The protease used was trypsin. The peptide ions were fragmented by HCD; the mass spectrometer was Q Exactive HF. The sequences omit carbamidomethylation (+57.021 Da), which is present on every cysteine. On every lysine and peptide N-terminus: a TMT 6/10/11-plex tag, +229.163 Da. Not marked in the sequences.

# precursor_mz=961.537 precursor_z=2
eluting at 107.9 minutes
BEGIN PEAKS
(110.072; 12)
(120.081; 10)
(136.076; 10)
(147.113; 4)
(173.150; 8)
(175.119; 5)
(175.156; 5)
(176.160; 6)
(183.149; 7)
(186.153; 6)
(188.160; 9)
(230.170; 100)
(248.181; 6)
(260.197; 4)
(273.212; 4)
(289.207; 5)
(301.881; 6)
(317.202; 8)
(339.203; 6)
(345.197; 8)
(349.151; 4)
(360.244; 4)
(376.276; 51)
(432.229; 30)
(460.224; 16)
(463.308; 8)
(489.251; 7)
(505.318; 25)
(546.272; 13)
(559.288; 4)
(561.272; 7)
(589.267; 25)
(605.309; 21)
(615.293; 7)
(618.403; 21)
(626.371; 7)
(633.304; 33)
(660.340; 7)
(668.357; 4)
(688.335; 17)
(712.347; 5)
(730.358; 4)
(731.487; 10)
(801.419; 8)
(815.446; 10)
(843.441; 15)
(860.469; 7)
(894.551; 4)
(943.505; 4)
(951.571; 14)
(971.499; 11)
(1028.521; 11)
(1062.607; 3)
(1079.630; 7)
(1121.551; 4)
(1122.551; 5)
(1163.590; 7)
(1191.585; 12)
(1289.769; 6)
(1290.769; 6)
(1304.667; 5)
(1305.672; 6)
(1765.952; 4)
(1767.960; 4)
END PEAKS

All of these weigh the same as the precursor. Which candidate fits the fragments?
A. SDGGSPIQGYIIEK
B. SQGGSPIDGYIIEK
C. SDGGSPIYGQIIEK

Option A: SDGGSPIQGYIIEK. The counts of b and y ions that match are 19 for A, 11 for B and 15 for C.

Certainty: 0.99
Ions assigned:
| m/z | ion |
|---|---|
| 376.276 | y(1) |
| 505.318 | y(2) |
| 618.403 | y(3) |
| 731.487 | y(4) |
| 894.551 | y(5) |
| 951.571 | y(6) |
| 1079.630 | y(7) |
| 1289.769 | y(9) |
| 317.202 | b(1) |
| 432.229 | b(2) |
| 489.251 | b(3) |
| 546.272 | b(4) |
| 633.304 | b(5) |
| 730.358 | b(6) |
| 843.441 | b(7) |
| 971.499 | b(8) |
| 1028.521 | b(9) |
| 1191.585 | b(10) |
| 1304.667 | b(11) |
| 1062.607 | y(7)-NH3 |
| 615.293 | b(5)-H2O |
| 712.347 | b(6)-H2O |
| 289.207 | a(1) |
| 605.309 | a(5) |
| 815.446 | a(7) |
| 943.505 | a(8) |
| 1163.590 | a(10) |
| 339.203 | internal-PIQ |
| 349.151 | internal-QGY |
| 559.288 | internal-PIQGY |
| 136.076 | Y immonium |
| 230.170 | tag ion |
| 1290.769 | y(9) 13C |
| 1305.672 | b(11) 13C |
Apparently also in the isolation window: DDEVICTSFYSK [z=2] - b(2) 460.224, y(2) 463.308, b(3) 589.267, y(3) 626.371, b(4) 688.335, b(5) 801.419, y(5) 860.469, y(7) 1121.551